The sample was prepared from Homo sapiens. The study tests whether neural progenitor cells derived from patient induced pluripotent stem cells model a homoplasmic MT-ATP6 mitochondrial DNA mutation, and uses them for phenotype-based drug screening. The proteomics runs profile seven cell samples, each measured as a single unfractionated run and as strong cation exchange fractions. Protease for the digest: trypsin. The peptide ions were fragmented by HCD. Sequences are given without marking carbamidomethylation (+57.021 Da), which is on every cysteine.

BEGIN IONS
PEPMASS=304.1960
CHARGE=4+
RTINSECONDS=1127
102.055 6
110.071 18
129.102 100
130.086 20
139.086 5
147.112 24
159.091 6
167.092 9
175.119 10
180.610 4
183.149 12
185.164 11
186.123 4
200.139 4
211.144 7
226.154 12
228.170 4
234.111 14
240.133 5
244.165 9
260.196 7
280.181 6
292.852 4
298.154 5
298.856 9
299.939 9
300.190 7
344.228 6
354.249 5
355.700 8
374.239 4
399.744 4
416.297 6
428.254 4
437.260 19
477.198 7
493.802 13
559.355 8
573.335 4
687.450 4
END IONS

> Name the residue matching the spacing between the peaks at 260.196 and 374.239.
The residue mass of asparagine (N) is 114.043, which matches the gap of 114.043.

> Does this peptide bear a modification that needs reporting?
Modifications to report: none.

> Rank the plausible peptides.
KVLGEKGKNIK
Reliability: 0.99
Other possibilities: n/a

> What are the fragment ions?
imm. E	102.06
y1-H2O	129.10
y1-NH3	130.09
y1	147.11
b2-NH3	211.14
b2	228.17
y2	260.20
y5(2+)	280.18
precursor-NH3(4+)	299.94
precursor-NH3(4+) iso1	300.19
y6(2+)	344.23
y3	374.24
y7-H2O(2+)	399.74
y8-H2O(2+)	428.25
y8(2+)	437.26
y9(2+)	493.80
y5	559.36
y6	687.45